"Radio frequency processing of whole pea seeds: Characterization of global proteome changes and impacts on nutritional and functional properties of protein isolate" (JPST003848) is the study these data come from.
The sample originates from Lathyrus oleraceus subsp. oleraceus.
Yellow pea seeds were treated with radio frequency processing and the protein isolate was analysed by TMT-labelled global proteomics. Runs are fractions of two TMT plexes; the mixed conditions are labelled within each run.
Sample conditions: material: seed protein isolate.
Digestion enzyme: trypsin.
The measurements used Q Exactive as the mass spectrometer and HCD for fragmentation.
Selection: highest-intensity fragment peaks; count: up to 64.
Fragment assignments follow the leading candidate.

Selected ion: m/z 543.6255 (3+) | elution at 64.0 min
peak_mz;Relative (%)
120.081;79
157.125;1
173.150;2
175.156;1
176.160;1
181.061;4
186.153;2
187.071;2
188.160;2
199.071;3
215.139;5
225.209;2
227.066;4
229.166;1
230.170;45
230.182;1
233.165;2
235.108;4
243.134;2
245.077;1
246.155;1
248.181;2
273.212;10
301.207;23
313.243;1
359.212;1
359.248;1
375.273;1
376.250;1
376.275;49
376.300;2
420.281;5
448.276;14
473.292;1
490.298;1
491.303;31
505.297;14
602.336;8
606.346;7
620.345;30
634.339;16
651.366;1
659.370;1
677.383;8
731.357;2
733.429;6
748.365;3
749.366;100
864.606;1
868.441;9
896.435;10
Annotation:
- 120.081: imm. F
- 187.071: int(GE)
- 215.139: int(LE-CO)
- 227.066: int(ED-H2O)
- 230.170: intact tag
- 243.134: int(LE)
- 245.077: int(ED)
- 246.155: y2 2+
- 273.212: a1
- 301.207: b1
- 359.248: y1-NH3
- 376.275: y1
- 420.281: a2
- 448.276: b2
- 473.292: y2-H2O
- 491.303: y2
- 505.297: b3
- 602.336: y3-H2O
- 606.346: a4
- 620.345: y3
- 634.339: b4
- 731.357: b5-H2O
- 733.429: y4
- 749.366: b5
- 868.441: a6
- 896.435: b6
First choice: [TMT6plex]-AFGEDFLEDK[TMT6plex]
Estimated probability: 0.99
Modified residues: a TMT 6/10/11-plex tag on the N-terminus and a TMT 6/10/11-plex tag on K10; Molecular formula: C69[13C]8H115N13[15N]2O23; Monoisotopic mass: 1627.8499 Da; Error: +2.9 ppm; Matched intensity: 91%; Cleavages seen: 9 of 9; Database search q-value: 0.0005; Residues the ladder does not order: none